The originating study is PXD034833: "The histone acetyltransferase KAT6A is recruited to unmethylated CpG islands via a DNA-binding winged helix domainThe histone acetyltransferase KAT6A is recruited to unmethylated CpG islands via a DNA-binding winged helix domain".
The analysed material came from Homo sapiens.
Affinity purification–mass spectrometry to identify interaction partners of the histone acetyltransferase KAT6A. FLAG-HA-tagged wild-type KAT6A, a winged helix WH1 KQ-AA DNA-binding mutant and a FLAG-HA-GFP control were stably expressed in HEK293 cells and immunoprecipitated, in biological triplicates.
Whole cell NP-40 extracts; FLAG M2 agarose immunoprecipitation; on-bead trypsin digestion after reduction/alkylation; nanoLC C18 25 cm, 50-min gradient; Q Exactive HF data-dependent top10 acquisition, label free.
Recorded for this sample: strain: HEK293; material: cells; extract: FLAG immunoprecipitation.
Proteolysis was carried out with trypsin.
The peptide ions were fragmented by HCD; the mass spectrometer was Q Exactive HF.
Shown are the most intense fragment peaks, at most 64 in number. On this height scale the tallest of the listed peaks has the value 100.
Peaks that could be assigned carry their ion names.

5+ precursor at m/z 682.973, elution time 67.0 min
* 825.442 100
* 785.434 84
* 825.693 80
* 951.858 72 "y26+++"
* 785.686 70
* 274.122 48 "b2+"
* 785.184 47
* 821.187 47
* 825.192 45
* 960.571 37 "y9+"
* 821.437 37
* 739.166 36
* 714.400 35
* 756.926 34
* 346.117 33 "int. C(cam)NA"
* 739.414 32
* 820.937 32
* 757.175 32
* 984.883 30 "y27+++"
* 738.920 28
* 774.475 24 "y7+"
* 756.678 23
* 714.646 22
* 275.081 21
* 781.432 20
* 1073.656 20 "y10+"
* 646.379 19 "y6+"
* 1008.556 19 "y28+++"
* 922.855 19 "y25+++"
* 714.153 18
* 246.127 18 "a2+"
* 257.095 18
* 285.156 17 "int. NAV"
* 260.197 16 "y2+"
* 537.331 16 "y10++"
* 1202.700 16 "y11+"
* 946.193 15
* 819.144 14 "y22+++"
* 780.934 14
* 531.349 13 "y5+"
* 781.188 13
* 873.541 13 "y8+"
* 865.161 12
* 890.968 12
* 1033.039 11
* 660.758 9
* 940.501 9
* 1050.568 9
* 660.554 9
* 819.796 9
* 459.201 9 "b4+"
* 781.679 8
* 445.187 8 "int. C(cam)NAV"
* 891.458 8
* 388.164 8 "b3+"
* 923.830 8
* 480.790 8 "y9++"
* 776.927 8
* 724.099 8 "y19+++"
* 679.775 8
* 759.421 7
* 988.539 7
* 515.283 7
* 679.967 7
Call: IC(cam)NAVSSSHGLDRKTVLEQLELSVKDGTILK
How sure: almost certain
Competing matches: none
Elemental formula: C146H252N42O49S
Monoisotopic mass: 3409.8239 Da
Matched intensity: 32%
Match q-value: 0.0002
Species: Homo sapiens